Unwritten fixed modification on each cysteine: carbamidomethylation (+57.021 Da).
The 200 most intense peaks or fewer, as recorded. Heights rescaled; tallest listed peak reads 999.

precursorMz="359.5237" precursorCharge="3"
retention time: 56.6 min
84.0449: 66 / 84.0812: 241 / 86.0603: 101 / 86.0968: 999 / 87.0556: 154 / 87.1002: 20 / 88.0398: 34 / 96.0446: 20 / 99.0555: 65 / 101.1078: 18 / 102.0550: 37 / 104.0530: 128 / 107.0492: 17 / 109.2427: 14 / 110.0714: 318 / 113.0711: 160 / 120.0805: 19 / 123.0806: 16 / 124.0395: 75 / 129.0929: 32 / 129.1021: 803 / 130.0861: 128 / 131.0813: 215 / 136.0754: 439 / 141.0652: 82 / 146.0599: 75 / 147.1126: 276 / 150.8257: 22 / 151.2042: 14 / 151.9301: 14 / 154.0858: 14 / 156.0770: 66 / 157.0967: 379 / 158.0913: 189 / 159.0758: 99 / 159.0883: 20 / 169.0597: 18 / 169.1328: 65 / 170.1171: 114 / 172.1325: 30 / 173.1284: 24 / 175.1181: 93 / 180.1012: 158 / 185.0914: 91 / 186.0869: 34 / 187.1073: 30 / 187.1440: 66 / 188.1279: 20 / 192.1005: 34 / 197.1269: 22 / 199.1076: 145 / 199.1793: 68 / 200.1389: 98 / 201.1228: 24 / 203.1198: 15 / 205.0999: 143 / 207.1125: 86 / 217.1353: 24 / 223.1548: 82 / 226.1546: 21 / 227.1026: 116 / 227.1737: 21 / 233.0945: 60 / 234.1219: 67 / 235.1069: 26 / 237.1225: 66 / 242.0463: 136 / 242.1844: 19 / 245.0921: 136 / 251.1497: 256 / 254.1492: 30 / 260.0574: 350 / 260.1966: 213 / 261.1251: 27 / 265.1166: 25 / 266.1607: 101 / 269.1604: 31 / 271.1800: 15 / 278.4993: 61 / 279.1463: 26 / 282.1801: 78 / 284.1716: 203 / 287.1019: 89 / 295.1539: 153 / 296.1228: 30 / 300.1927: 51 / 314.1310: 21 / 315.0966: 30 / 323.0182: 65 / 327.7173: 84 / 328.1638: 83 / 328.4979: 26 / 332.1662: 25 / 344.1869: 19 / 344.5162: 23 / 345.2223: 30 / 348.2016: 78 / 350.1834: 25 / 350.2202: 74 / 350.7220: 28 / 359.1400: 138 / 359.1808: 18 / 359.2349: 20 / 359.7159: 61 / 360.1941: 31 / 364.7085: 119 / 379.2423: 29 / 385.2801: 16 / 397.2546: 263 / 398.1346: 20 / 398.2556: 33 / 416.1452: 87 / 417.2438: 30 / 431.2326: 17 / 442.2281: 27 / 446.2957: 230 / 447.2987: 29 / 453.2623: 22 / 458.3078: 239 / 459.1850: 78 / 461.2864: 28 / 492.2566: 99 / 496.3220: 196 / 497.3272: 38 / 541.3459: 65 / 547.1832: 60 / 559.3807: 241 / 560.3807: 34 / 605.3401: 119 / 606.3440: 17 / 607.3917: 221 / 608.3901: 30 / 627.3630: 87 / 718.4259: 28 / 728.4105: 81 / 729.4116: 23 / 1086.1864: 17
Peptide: NAYTMVLHK (0.99)
Calculated monoisotopic mass: 1075.5485 Da; Precursor error: +0.8 ppm; Intensity explained: 39%; Backbone bonds with an ion: 7 of 8; Order not fixed by the main ion series: N1-A2
Assignments: 86.0968 (L/I immonium); 129.1021 (y1-H2O); 136.0754 (Y immonium); 110.0714 (H immonium); 147.1126 (y1); 397.2546 (y3); 84.0812 (K-NH3 immonium); 284.1716 (y2); 496.3220 (y4); 158.0913 (a2); 87.0556 (a1); 104.0530 (M immonium); 130.0861 (y1-NH3); 364.7085 (y6²⁺); 266.1607 (y2-H2O); 627.3630 (y5); 728.4105 (y6); 350.2202 (int. VLH); 497.3272 (y4 iso1); 186.0869 (b2); 398.2556 (y3 iso1); 379.2423 (y3-H2O); 729.4116 (y6 iso1); 87.1002 (L/I immonium iso1); 101.1078 (K immonium); 169.0597 (b2-NH3)

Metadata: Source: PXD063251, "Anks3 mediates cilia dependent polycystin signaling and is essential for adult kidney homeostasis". Biological source: Mus musculus. Sample conditions: strain: Pkd1 flox/flox; Pax8rtTA; TetOCre; material: primary kidney cell culture; extract: anti-Anks3 immunoprecipitate, 75 kDa gel band. For digestion, trypsin was used. Instrument of acquisition: Q Exactive Plus.